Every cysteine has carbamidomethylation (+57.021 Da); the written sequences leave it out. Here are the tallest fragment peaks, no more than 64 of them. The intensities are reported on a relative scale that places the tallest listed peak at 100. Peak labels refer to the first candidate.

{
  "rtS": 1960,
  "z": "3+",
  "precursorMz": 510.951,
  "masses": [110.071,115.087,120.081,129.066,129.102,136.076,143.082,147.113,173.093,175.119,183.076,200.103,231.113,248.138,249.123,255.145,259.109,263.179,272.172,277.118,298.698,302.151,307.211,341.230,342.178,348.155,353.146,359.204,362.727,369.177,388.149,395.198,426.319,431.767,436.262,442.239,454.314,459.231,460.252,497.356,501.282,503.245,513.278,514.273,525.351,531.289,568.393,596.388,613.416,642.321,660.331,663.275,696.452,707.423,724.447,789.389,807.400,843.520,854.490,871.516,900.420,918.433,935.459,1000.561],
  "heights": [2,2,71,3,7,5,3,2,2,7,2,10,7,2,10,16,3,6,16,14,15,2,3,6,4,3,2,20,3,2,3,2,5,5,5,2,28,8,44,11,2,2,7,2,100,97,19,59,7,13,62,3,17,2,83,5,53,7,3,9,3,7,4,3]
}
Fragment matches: {"y(1)": 175.119, "y(2)": 272.172, "y(3)": 359.204, "y(4)": 460.252, "y(5)": 531.289, "y(6)": 660.331, "y(7)": 807.400, "y(8)": 935.459, "b(3)": 341.230, "b(4)": 454.314, "b(5)": 525.351, "b(5)++": 263.179, "b(6)": 596.388, "b(6)++": 298.698, "b(7)": 724.447, "b(7)++": 362.727, "b(8)": 871.516, "b(8)++": 436.262, "b(9)": 1000.561, "y(2)-NH3": 255.145, "y(3)-NH3": 342.178, "y(4)-H2O": 442.239, "y(5)-H2O": 513.278, "y(6)-H2O": 642.321, "y(7)-H2O": 789.389, "y(7)-H2O++": 395.198, "y(8)-NH3": 918.433, "y(8)-H2O++": 459.231, "b(7)-NH3": 707.423, "b(8)-NH3": 854.490, "a(4)": 426.319, "a(5)": 497.356, "a(6)": 568.393, "a(7)": 696.452, "a(8)": 843.520, "internal AA-CO": 115.087, "internal AA": 143.082, "internal AT": 173.093, "internal AQ": 200.103, "internal FE-CO": 249.123, "internal FE-H2O": 259.109, "internal FE": 277.118, "internal FEA": 348.155, "imm. F": 120.081}
Proposed peptides:
1. RALLAAQFEATSPR | secure, 99%
Precursor neutral mass: 1529.831 Da | Order not fixed by the main ion series: R1-L3

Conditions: Conditions of this sample: run type: standard. Precursors were fragmented using HCD. Source: synthetic peptides.